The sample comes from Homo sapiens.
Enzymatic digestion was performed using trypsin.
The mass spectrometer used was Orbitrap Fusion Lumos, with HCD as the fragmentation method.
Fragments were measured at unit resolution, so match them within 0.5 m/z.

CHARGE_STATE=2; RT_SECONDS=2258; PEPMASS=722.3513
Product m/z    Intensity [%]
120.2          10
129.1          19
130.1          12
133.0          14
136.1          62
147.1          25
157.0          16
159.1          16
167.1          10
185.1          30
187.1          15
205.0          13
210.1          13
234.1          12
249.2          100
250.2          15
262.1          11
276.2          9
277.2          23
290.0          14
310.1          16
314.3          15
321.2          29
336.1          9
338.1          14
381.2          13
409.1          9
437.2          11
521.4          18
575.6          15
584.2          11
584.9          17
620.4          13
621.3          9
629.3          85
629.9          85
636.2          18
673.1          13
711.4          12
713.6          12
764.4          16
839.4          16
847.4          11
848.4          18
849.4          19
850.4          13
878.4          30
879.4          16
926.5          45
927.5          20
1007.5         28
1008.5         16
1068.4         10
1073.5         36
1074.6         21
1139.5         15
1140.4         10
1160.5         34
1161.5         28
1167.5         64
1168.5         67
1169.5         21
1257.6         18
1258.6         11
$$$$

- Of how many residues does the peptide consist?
  Number of residues: 13.

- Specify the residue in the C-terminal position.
  That is lysine (K).

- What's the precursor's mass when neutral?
  1442.688 Da, found by subtracting 1.00728 from the m/z and multiplying the difference by 2.

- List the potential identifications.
  VSPSFSQNCLAYK
Probability: 99%

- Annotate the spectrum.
  m/z 629.3: y(11)(2+)
m/z 136.1: immonium Y
m/z 926.5: y(8)
m/z 1073.5: y(9)
m/z 1160.5: y(10)
m/z 1161.5: y(10) isotope
m/z 147.1: y(1)
m/z 1074.6: y(9) isotope
m/z 927.5: y(8) isotope
m/z 129.1: y(1)-18
m/z 1257.6: y(11)
m/z 839.4: y(7)
m/z 159.1: a(2)
m/z 310.1: y(2)
m/z 187.1: b(2)
m/z 673.1: y(12)(2+)
m/z 381.2: y(3)
m/z 711.4: y(6)
m/z 713.6: parent-18(2+)
m/z 847.4: b(8)
m/z 1258.6: y(11) isotope
m/z 120.2: immonium F

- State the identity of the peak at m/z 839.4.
  What appears at m/z 839.4 is y(7), namely the last 7 residues (QNCLAYK), charge 1+.

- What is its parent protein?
  Autotaxin (ENPP2, Q13822), residues 659 to 671.

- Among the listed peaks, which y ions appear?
  y1, y2, y3, y6, y7, y8, y9, y10, y11 and y12.